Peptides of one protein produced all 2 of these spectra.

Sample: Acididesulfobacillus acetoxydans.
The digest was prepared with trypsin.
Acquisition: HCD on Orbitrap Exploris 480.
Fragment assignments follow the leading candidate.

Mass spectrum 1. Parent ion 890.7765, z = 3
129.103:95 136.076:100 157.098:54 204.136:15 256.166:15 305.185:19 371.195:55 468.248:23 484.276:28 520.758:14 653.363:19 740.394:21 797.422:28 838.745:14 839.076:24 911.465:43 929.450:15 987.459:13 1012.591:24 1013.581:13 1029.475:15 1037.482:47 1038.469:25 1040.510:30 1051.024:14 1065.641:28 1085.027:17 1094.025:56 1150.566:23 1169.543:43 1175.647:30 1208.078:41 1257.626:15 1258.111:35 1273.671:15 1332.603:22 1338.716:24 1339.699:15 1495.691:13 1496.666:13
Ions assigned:
mz,ion
204.136,y2
305.185,y3
468.248,y4
653.363,y6
740.394,y7
797.422,y8
911.465,y9
1040.510,y10
520.758,y10^2
1169.543,y11
1332.603,y12
1495.691,y13
929.450,y16^2
1037.482,y18^2
1094.025,y19^2
1150.566,y20^2
1208.078,y21^2
1257.626,y22^2
838.745,y22^3
157.098,b2
256.166,b3
371.195,b4
484.276,b5
1175.647,b11
1338.716,b12
1085.027,y19-H2O^2
1029.475,b19-NH3^2
129.103,a2
136.076,imm. Y
839.076,y22^3 iso1
Top hit: GVVDILTDKAYYYEENGSGKYTGK
Estimated probability: 99%
Alternative assignments: -

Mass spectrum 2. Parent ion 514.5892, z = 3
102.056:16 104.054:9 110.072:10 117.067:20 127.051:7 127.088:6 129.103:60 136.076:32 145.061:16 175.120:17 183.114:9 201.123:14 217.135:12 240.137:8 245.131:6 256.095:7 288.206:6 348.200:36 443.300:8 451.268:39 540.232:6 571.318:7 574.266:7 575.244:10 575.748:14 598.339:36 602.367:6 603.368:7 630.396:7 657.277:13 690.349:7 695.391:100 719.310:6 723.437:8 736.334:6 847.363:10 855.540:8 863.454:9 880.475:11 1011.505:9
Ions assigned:
mz,ion
175.120,y1
288.206,y2
451.268,y3
598.339,y4
695.391,y5
348.200,y5^2
880.475,y7
1011.505,y8
145.061,b2
719.310,b7
847.363,b8
863.454,y7-NH3
690.349,y11-H2O^2
127.051,b2-H2O
256.095,b3-H2O
117.067,a2
217.135,internal PF-CO
245.131,internal PF
102.056,imm. E
104.054,imm. M
136.076,imm. Y
Top hit: GSEEKMGQPFYLR
Estimated probability: 99%
Alternative assignments: -

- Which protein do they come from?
  Elongation factor G (DEACI_2069, A0A8S0VWZ4).

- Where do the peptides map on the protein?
  GVVDILTDKAYYYEENGSGKYTGK (174-197), GSEEKMGQPFYLR (325-337).

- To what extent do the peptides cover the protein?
  5% of the sequence (37 out of 673 residues).